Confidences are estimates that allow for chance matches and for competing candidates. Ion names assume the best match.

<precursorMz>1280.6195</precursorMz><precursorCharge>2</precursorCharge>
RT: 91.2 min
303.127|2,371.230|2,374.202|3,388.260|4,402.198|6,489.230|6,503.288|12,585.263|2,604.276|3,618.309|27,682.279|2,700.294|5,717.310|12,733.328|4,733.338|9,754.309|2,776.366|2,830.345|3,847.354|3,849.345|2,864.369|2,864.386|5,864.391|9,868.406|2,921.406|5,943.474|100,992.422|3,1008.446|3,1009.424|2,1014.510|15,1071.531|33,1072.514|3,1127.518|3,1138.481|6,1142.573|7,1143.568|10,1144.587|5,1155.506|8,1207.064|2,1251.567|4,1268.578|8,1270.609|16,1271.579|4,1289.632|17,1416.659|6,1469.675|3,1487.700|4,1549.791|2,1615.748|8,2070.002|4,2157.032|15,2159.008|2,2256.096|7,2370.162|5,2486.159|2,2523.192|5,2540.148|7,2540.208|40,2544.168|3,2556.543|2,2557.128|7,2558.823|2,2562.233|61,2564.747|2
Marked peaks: 388.26: y3, 503.29: y4, 2159.01: y20, 303.13: b3, 402.20: b4, 489.23: b5, 717.31: b7, 864.39: b8, 921.41: b9, 1008.45: b10, 1155.51: b11, 1268.58: b12, 371.23: y3-NH3, 1071.53: y20-NH3²⁺, 585.26: b6-H2O, 700.29: b7-NH3, 847.35: b8-NH3, 1138.48: b11-NH3, 1251.57: b12-NH3, 1469.68: b14-NH3, 374.20: a4, 1127.52: a11
Interpretation: STNVSNNFGSFLFAGATLDNDQIK [0.85]; something else [0.15]
Modifications: none; Monoisotopic mass: 2559.2241 Da; Error: +0.1 ppm; Source protein: Tail sheath (A0AB39AIR5); Protein positions: 193-216; Measured neutral mass: 2559.224 Da

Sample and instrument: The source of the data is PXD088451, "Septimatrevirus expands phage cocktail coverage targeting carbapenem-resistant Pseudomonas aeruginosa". The digestion used trypsin. MS instrument: timsTOF HT.